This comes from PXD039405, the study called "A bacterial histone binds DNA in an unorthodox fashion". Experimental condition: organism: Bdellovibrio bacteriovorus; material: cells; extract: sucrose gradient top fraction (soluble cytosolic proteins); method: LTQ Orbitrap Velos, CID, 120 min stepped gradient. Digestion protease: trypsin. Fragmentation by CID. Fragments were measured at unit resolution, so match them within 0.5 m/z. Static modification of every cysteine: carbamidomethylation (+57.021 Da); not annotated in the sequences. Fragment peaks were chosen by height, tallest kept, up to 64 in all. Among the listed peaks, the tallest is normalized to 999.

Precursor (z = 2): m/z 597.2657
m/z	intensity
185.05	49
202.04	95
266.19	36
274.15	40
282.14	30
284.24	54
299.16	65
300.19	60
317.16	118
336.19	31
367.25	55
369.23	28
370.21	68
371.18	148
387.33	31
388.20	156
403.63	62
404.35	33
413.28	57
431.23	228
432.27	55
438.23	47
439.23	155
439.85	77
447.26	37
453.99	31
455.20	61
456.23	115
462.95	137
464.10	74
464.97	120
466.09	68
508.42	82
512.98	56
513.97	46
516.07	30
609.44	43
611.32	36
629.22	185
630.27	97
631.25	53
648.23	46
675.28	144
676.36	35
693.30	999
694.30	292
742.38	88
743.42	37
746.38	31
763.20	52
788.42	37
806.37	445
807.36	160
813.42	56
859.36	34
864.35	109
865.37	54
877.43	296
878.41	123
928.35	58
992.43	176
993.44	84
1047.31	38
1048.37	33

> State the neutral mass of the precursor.
1192.517 Da; that is (m/z − 1.00728) times 2.

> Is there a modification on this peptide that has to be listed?
Yes. Mods: oxidation on M8.

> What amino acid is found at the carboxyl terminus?
Lysine (K).

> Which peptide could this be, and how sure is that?
NSDALFDM[Oxidation]HK
Reliability: confident, 99%

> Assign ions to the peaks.
284.24 y2 | 431.23 y3 | 693.30 y5 | 806.37 y6 | 877.43 y7 | 439.23 y7++ | 992.43 y8 | 202.04 b2 | 317.16 b3 | 388.20 b4 | 648.23 b6 | 763.20 b7 | 1047.31 b9 | 266.19 y2-H2O | 413.28 y3-H2O | 675.28 y5-H2O | 788.42 y6-H2O | 859.36 y7-H2O | 185.05 b2-NH3 | 299.16 b3-H2O | 370.21 b4-H2O | 371.18 b4-NH3 | 746.38 b7-NH3 | 432.27 y3 13C | 694.30 y5 13C | 807.36 y6 13C | 878.41 y7 13C | 993.44 y8 13C

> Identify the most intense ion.
The annotation at m/z 693.30 is y5, which stands for the last 5 residues (FDMHK), charge 1+.

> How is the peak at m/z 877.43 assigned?
mz=877.43; ion=y7; description=the last 7 residues (ALFDMHK), charge 1+